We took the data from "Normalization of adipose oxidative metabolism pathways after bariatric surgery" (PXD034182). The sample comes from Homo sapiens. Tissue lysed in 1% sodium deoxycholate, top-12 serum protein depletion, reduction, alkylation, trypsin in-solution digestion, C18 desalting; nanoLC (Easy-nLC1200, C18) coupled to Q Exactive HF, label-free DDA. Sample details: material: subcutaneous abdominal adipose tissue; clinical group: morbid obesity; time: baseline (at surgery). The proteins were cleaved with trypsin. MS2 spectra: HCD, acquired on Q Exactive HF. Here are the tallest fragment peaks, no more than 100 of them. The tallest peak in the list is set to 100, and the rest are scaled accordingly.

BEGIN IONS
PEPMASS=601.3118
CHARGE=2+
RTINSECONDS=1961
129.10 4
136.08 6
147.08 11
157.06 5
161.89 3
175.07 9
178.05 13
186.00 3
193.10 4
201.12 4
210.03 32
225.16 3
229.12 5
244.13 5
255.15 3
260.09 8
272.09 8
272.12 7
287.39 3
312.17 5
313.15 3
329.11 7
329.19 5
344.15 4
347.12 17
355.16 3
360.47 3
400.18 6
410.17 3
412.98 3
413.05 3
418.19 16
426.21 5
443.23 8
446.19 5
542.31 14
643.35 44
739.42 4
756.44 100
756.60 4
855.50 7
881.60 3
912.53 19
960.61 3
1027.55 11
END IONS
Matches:
#1 SSDGVLTVNGPR (99%)
Chemical formula: C49H84N16O19
Precursor error: -0.7 ppm
Share of listed intensity explained: 73%
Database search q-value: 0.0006
Cleavage: one end was not made by the enzyme
Peaks accounted for: 756.44 is y7, 643.35 is y6, 912.53 is y9, 347.12 is b4, 418.19 is a5, 542.31 is y5, 1027.55 is y10, 147.08 is a2, 175.07 is b2, 443.23 is y4, 272.09 is b3-H2O, 260.09 is int SDG, 329.11 is b4-H2O, 272.12 is int DGV, 855.50 is y8, 426.21 is y4-NH3, 446.19 is b5, 157.06 is b2-H2O, 329.19 is y3, 312.17 is y3-NH3, 201.12 is int TV, 739.42 is y7-NH3, 255.15 is y2-NH3